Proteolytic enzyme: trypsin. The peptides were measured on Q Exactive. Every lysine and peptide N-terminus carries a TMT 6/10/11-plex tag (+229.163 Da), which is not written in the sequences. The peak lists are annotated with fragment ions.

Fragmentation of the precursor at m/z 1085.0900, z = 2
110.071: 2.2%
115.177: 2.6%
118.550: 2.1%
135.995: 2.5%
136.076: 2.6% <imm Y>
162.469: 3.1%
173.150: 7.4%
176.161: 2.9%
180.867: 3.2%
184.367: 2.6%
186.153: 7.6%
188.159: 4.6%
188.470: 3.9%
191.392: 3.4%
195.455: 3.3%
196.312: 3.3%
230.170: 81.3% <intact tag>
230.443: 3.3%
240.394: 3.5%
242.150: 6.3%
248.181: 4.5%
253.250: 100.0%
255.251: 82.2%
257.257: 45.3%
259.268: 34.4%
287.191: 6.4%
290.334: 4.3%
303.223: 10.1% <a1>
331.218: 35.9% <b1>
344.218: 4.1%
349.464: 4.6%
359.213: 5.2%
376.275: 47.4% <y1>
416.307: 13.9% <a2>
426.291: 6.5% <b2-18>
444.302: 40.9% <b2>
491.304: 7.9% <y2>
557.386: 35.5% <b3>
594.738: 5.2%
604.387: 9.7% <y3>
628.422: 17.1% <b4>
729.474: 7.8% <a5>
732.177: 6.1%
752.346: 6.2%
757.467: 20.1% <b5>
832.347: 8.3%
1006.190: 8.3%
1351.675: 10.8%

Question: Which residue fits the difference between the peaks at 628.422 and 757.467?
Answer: Here the gap is 129.045, a match for glutamate (E) with its residue mass of 129.043.

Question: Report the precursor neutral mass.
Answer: A neutral mass of 2168.165 Da follows from (m/z − 1.00728) × 2.

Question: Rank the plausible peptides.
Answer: TIIAEYGTADSDVLDK
Certainty: very high

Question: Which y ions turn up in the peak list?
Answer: y1, y2 and y3.